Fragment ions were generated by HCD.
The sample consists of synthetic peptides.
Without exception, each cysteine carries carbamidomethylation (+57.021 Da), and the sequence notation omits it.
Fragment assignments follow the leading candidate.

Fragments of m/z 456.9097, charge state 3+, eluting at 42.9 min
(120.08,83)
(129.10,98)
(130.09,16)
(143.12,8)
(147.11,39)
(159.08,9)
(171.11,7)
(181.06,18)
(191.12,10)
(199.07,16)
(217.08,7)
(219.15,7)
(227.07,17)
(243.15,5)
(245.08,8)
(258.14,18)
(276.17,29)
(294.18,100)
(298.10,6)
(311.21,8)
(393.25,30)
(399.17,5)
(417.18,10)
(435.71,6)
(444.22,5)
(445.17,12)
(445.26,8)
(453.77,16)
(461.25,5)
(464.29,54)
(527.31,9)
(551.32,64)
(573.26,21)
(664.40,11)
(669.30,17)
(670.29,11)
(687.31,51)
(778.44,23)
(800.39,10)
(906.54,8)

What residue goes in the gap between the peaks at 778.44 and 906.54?
That is a gap of 128.10, so it matches lysine (K) (residue mass 128.09).

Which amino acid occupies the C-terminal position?
K (lysine).

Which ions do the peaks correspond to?
  147.11 y1 +K
  294.18 y2 +F
  393.25 y3 +V
  464.29 y4 +A
  551.32 y5 +S
  664.40 y6 +L
  778.44 y7 +N
  906.54 y8 +K
  453.77 y8++
  527.31 y9++ +F
  245.08 b2 +ED
  129.10 y1-H2O
  130.09 y1-NH3
  276.17 y2-H2O
  445.26 y8-NH3++
  227.07 b2-H2O
  298.10 b3-H2O
  445.17 b4-H2O
  573.26 b5-H2O
  687.31 b6-H2O
  800.39 b7-H2O
  444.22 b8-H2O++
  217.08 a2
  143.12 internal AV-CO
  159.08 internal SA
  171.11 internal AV
  243.15 internal KN
  258.14 internal SAV
  461.25 internal AFKN
  120.08 immonium F

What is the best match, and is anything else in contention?
EDAFKNLSAVFK - firm

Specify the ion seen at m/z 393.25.
The ion at m/z 393.25 is y3, corresponding to the last 3 residues (VFK), charge 1+.

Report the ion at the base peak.
Identity of m/z 294.18: y2 - the last 2 residues (FK), charge 1+.

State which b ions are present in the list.
b2.

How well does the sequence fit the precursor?
Referenced to the computed m/z of 456.9101, the error is -0.9 ppm.